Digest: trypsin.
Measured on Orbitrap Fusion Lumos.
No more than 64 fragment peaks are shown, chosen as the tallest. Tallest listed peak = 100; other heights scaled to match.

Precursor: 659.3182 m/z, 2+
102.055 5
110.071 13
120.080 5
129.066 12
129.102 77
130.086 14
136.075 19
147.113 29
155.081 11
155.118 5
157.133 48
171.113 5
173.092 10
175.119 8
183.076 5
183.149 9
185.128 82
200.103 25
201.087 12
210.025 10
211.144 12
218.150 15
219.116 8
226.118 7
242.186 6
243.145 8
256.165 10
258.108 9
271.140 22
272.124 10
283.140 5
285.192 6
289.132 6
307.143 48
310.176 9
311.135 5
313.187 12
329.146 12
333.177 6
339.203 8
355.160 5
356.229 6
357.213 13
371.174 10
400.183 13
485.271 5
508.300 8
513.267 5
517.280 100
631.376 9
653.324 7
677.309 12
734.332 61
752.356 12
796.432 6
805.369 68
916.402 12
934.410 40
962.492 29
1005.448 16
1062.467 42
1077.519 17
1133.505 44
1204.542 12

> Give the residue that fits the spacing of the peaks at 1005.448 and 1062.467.
A residue mass of 57.021, that of glycine (G), matches the observed gap of 57.019.

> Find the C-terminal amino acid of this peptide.
Lysine, K.

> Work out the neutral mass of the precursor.
1316.622 Da, obtained as 2 × (m/z − 1.00728).

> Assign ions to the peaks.
147.113 y1 +K; 307.143 y2 +C(+57.02); 517.280 y4 +PI; 677.309 y5 +C(+57.02); 734.332 y6 +G; 805.369 y7 +A; 934.410 y8 +E; 1005.448 y9 +A; 1062.467 y10 +G; 1133.505 y11 +A; 1204.542 y12 +A; 185.128 b2 +IA; 256.165 b3 +A; 313.187 b4 +G; 513.267 b6 +AE; 129.102 y1-H2O; 130.086 y1-NH3; 289.132 y2-H2O; 916.402 y8-H2O; 157.133 a2; 285.192 a4; 485.271 a6; 129.066 internal AG; 173.092 internal AE-CO; 183.076 internal AE-H2O; 183.149 internal PI-CO; 200.103 internal AAG; 201.087 internal AE; 211.144 internal PI; 258.108 internal GAE; 271.140 internal AAGA; 272.124 internal AEA; 329.146 internal AGAE; 371.174 internal C(+57.02)PI; 102.055 E immonium

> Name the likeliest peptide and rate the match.
IAAGAEAGC(+57.02)PIC(+57.02)K
Estimated confidence: very high, 99%
Close rivals: n/a

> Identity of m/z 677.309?
At m/z 677.309: y5, corresponding to the last 5 residues (CPICK), charge 1+.

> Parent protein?
Pyruvate:ferredoxin (Flavodoxin) oxidoreductase (nifJ, A0A2M8TLQ2), residues 941 to 953 (shared; other genes: 2).